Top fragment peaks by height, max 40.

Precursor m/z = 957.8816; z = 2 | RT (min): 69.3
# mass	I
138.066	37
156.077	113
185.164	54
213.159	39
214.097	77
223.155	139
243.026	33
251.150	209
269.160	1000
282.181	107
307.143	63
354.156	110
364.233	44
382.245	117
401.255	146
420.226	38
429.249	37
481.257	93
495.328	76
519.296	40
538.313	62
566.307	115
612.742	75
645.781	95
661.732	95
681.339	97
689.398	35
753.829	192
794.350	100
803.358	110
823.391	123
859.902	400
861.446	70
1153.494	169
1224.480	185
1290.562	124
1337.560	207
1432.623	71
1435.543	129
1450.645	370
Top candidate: LVS[Phospho]FHDDS[Phospho]DEDLLHI (99%)
Modifications: phosphorylation on S3 and phosphorylation on S8
Formula: C77H117N19O34P2
Error: +0.0 ppm
Bonds covered: 4 of 14
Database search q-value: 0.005
From protein: Cation-independent mannose-6-phosphate receptor (IGF2R, P11717)
Protein positions: 2477-2491
Protein's organism: Homo sapiens
Neutral mass: 1913.749 Da
Stretches of unproven order: L1-V2, S3-D11, H14-I15
Interpreted peaks:
269.160 y2
382.245 y3
495.328 y4
213.159 b2
251.150 y2-H2O
364.233 y3-H2O
1153.494 y10-H3PO4
1290.562 y11-H3PO4
645.781 y11-H3PO4++
282.181 b3-H3PO4
429.249 b4-H3PO4
566.307 b5-H3PO4
681.339 b6-H3PO4
661.732 b11-H3PO4++
1435.543 b12-H3PO4
185.164 a2

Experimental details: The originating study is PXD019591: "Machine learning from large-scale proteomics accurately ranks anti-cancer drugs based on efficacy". Taxon: Homo sapiens. Experimental condition: material: cancer cell line. Digested with trypsin. Spectra were acquired on Q Exactive Plus.